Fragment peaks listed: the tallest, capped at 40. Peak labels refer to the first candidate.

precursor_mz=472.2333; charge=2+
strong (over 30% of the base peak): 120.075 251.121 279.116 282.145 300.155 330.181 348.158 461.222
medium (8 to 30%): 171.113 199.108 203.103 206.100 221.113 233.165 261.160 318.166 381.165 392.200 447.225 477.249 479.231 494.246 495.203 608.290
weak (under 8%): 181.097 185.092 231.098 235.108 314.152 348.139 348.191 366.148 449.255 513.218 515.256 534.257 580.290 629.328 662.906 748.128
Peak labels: PT-CO internal = 171.113, PT-H2O internal = 181.097, PT internal = 199.108, y2-H2O = 203.103, y2 = 221.113, FL-CO internal = 233.165, SF internal = 235.108, a2 = 251.121, FL internal = 261.160, b2 = 279.116, y3-H2O = 300.155, y3 = 318.166, FLS-H2O internal = 330.181, FLS internal = 348.191, b3 = 392.200, y4-H2O = 447.225, b4-H2O = 461.222, b4 = 479.231, y5-H2O = 534.257, b5-H2O = 608.290
Ranking:
  MFLSFPTT: 0.99
Modified residues: none
Elemental formula: C45H66N8O12S
Error: -0.0 ppm
Share of listed intensity explained: 60%
Bond coverage: 5 of 7
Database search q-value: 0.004
Precursor neutral mass: 942.452 Da
Peptide ends: one end was not made by the enzyme
Stretches of unproven order: M1-F2

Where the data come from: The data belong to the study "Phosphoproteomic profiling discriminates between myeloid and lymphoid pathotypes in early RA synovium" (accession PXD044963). Sample from Homo sapiens. Conditions of this sample: material: synovial tissue biopsy; clinical group: rheumatoid arthritis, myeloid pathotype; treatment: none (treatment-naive); extract: total proteome. Proteolysis: trypsin. MS used: Q Exactive.